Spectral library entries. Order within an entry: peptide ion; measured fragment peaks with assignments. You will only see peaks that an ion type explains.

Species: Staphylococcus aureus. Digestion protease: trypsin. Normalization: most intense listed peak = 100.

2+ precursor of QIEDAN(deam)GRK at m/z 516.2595
1. 507.25 / 100.0 prec-H2O++
2. 86.10 / 50.4 immonium L/I
3. 546.30 / 44.8 y5
4. 214.15 / 44.2 a2
5. 790.37 / 33.7 y7
6. 360.24 / 33.6 y3
7. 102.06 / 26.1 immonium E
8. 475.26 / 24.7 y4
9. 84.08 / 23.5 immonium K-NH3
10. 661.33 / 21.0 y6
11. 443.21 / 20.9 b8++
12. 386.68 / 18.7 y7-H2O++
13. 225.12 / 17.8 b2-NH3
14. 147.11 / 16.2 y1
15. 395.69 / 15.8 y7++
16. 130.09 / 15.7 y1-NH3
17. 129.10 / 15.4 y1-H2O
18. 245.08 / 11.0 internal ED
19. 772.36 / 10.7 y7-H2O
20. 903.46 / 10.6 y8
21. 242.15 / 9.8 b2
22. 227.06 / 9.5 internal ED-H2O
23. 457.25 / 9.5 y4-H2O
24. 224.14 / 9.5 b2-H2O
25. 273.65 / 8.6 y5++
26. 354.17 / 7.7 b3-NH3
27. 303.21 / 7.6 y2
Confidence: 0.99

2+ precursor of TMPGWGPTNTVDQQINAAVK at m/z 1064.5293
1. 948.49 / 100.0 y18++
2. 1555.82 / 42.9 y15
3. 1498.79 / 36.1 y14
4. 986.53 / 22.7 y9
5. 398.18 / 21.5 internal PGWG
6. 159.09 / 19.1 immonium W
7. 502.30 / 17.8 y5
8. 1085.59 / 17.6 y10
9. 341.16 / 15.7 internal PGW
10. 939.98 / 14.7 y18-NH3++
11. 871.49 / 13.3 y8
12. 1186.65 / 11.3 y11
13. 246.18 / 10.3 y2
14. 317.22 / 9.5 y3
15. 749.90 / 8.3 y14++
16. 205.10 / 8.3 a2
17. 233.10 / 7.7 b2
18. 155.08 / 7.1 internal PG
19. 1300.68 / 7.0 y12
20. 147.11 / 6.7 y1
21. 612.26 / 5.6 b6-H2O
Confidence: 0.99